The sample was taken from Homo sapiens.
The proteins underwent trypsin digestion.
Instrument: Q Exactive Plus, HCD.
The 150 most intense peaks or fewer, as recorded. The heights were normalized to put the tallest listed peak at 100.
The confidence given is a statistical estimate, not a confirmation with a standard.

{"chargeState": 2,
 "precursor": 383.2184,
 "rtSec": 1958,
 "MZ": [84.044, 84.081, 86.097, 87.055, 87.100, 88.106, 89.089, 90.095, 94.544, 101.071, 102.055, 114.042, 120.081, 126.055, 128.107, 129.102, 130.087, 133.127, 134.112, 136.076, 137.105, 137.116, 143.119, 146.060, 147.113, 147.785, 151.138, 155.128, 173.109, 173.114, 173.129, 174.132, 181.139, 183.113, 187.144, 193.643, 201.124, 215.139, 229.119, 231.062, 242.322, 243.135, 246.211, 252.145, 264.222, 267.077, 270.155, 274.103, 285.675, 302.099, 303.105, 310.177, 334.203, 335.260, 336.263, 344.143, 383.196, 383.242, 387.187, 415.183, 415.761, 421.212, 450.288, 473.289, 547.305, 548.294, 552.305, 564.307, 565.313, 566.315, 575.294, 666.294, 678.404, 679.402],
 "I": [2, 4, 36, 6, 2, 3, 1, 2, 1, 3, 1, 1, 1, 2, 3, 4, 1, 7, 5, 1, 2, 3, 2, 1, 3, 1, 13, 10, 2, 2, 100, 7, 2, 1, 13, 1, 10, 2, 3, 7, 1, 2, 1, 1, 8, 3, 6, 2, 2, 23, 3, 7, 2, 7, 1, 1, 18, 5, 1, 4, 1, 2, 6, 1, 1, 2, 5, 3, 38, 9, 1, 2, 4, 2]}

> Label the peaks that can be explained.
173.13 [a2] | 565.31 [y5] | 86.10 [immonium L/I] | 302.10 [internal-DDA] | 151.14 [y1] | 201.12 [b2] | 566.32 [y5 13C] | 264.22 [y2] | 335.26 [y3] | 231.06 [internal-DD] | 133.13 [y1-H2O] | 174.13 [a2 13C] | 450.29 [y4] | 134.11 [y1-NH3] | 678.40 [y6] | 415.18 [internal-LDDA] | 229.12 [internal-LD] | 303.11 [internal-DDA 13C] | 679.40 [y6 13C] | 87.10 [immonium L/I 13C] | 246.21 [y2-H2O] | 183.11 [b2-H2O] | 344.14 [internal-LDD] | 336.26 [y3 13C] | 547.31 [y5-H2O]

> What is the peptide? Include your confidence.
SLDDALK(+4.03) (99%)

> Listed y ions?
y1, y2, y3, y4, y5 and y6.